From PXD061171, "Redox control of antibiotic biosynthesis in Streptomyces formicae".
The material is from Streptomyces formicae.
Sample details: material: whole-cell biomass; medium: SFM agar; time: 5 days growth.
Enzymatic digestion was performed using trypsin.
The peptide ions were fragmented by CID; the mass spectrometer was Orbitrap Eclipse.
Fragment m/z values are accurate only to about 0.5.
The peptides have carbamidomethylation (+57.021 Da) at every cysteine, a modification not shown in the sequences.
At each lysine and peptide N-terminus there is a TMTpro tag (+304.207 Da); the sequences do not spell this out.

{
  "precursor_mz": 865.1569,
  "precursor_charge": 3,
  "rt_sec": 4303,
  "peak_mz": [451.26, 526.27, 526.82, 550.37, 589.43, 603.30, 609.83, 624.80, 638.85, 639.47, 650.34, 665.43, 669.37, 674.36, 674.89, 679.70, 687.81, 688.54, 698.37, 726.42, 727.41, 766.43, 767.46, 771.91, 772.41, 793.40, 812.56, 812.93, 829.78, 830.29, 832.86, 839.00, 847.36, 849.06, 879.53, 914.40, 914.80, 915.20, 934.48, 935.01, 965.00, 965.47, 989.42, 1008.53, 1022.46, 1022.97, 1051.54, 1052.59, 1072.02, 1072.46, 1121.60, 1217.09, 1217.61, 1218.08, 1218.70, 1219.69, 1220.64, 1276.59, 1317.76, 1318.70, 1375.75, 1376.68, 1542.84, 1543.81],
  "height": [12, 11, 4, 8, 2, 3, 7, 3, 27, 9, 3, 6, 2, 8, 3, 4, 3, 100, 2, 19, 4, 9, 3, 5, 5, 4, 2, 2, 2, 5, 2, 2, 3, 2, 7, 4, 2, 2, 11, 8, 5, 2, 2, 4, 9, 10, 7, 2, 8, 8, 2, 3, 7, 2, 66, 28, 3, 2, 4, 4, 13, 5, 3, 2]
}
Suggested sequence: GVQHPGGNPGAVPLELTDVK 0.99
Chemical formula: C103[13C]14H191N27[15N]4O34
Theoretical neutral mass: 2592.4521 Da
Intensity explained: 78%
Bond coverage: 12 of 19
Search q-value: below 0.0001
Protein: DUF8094 domain-containing protein (KY5_2277, A0A291Q727)
Species: Streptomyces formicae
Residues whose order the peaks leave open: G1-Q3, P5-N8, P9-G10, P13-L14
Marked peaks: 451.26 y1, 526.27 b8++, 550.37 y2, 589.43 b3, 603.30 b10++, 609.83 y8++, 638.85 b11++, 665.43 y3, 688.54 b12++, 726.42 b4, 727.41 b4 iso1, 766.43 y4, 767.46 y4 iso1, 771.91 y12++, 793.40 b14++, 879.53 y5, 914.40 b16++, 934.48 y16++, 965.00 b17++, 1008.53 y6, 1022.97 b18++, 1051.54 b8, 1052.59 b8 iso1, 1072.02 b19++, 1218.70 y8, 1219.69 y8 iso1, 1276.59 b11, 1317.76 y9, 1318.70 y9 iso1, 1375.75 b12, 1376.68 b12 iso1, 1542.84 y12, 1543.81 y12 iso1